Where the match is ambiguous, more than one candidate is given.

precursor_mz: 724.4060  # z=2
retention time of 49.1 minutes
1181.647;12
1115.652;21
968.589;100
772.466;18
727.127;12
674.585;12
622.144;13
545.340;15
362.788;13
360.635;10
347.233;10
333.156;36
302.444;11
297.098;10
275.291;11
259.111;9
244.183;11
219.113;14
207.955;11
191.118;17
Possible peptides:
* FANFPVNIAVLSR [0.90]
Elemental formula: C68H106N18O17
Precursor mass error: -0.6 ppm
Cleavages seen: 5 of 12
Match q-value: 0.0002
From protein: Transcription-repair-coupling factor (mfd, Q8KEN4)
Position in protein: 620-632
Species: Chlorobaculum tepidum
Precursor neutral mass: 1446.797 Da
Peak assignments: y9+ at 968.589, b3+ at 333.156, y10+ at 1115.652, y7+ at 772.466, a2+ at 191.118, y5+ at 545.340, b2+ at 219.113

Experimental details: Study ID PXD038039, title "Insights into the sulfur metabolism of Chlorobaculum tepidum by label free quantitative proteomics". Origin (species): Chlorobaculum tepidum TLS. Sample conditions: material: extracellular sulfur globules; time: 20 hours post incubation. The enzyme used for digestion was trypsin. For these spectra the fragmentation method was HCD.